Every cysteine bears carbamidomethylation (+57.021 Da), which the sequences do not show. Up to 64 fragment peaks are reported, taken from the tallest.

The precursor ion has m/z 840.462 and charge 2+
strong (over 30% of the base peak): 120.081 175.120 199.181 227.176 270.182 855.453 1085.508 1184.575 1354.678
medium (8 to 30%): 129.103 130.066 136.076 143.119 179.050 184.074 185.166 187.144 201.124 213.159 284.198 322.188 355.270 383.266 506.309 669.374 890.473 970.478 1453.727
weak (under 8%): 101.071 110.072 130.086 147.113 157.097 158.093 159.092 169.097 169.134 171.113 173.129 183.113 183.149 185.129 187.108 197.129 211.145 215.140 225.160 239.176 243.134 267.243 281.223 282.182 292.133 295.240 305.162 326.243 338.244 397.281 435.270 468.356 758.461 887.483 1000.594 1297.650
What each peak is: y1 +R 175.120; y2 +F 322.188; y3 +L 435.270; y4 +A 506.309; y5 +Y 669.374; y6 +W 855.453; y7 +D 970.478; y8 +D 1085.508; y9 +V 1184.575; y10 +I 1297.650; y11 +G 1354.678; b2 +LL 227.176; b3 +V 326.243; b4 +G 383.266; y1-NH3 158.093; y2-NH3 305.162; a2 199.181; a4 355.270; int(VG-CO) 129.103; int(GI-CO) 143.119; int(VG) 157.097; int(GI) 171.113; int(AL) 185.129; int(LV-CO) 185.166; int(LV) 213.159; int(LVG) 270.182; immonium F 120.081; immonium Y 136.076; immonium W 159.092
Proposed peptide: LLVGIVDDWYALFR (confidence 99%)
Chemical formula: C82H122N18O20; Calculated mass: 1678.9083 Da; Share of listed intensity explained: 73%; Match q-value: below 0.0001; Species: Neurospora crassa; Order not shown by the fragments: none

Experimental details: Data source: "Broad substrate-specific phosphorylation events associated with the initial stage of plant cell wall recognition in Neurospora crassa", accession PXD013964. This sample is of Neurospora crassa origin. Conditions of this sample: strain: FGSC 2489; genotype: wild type; medium: Vogel's salts, pre-grown on 2% sucrose; treatment: cellobiose; dose: 0.5%; time: 2 minute. Proteins were digested with trypsin. What were the spectra measured on? Q Exactive.